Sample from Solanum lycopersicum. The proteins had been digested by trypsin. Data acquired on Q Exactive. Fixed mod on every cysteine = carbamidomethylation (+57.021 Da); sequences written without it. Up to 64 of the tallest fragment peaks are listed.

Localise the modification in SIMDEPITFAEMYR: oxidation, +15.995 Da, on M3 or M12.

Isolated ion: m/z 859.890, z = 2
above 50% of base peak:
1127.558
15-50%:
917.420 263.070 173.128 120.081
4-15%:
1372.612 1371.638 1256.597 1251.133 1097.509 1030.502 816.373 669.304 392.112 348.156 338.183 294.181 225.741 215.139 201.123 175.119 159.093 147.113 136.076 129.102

Site = M3; peptide = SIM(+15.99)DEPITFAEMYR. Compatible with y7 at 917.420, y9 at 1127.558 and y11 at 1371.638: M3. Not compatible: M12.

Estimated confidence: 99%
Assigned peaks:
- 120.081: imm(F)
- 136.076: imm(Y)
- 173.128: a2
- 175.119: y1
- 201.123: b2
- 215.139: internal IT
- 263.070: internal M(+15.99)D
- 338.183: y2
- 348.156: b3
- 392.112: internal M(+15.99)DE
- 669.304: y5
- 816.373: y6
- 917.420: y7
- 1030.502: y8
- 1127.558: y9
- 1256.597: y10
- 1371.638: y11